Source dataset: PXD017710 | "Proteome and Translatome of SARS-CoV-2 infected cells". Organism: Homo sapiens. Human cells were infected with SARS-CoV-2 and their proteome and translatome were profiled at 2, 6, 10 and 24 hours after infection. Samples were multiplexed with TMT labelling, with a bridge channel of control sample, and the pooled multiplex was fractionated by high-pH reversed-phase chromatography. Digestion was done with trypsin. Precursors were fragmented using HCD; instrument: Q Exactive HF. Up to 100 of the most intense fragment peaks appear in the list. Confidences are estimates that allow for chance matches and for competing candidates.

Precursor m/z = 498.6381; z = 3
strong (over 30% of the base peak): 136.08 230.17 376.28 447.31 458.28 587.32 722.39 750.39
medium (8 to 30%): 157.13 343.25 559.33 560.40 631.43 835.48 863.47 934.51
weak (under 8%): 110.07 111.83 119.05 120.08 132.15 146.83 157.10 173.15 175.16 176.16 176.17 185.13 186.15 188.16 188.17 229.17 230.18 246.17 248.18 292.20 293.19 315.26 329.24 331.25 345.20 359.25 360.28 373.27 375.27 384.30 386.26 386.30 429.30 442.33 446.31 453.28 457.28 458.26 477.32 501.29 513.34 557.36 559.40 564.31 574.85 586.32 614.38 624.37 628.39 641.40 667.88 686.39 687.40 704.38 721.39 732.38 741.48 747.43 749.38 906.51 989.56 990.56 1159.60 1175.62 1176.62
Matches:
1) (tmt)-LDEYIAIAK(tmt), 99%
Mass error: +1.2 ppm
Bonds covered: 8 of 8
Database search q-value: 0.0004
Measured neutral mass: 1492.892 Da
Stretches of unproven order: none
Peak annotations: 136.08 imm Y | 157.13 int(IA-CO) | 185.13 int(IA) | 230.17 tag ion | 315.26 a1 | 343.25 b1 | 359.25 y1-NH3 | 376.28 y1 | 429.30 y2-H2O | 447.31 y2 | 458.28 b2 | 559.33 a3 | 560.40 y3 | 587.32 b3 | 631.43 y4 | 722.39 a4 | 732.38 b4-H2O | 750.39 b4 | 835.48 a5 | 863.47 b5 | 906.51 a6 | 934.51 b6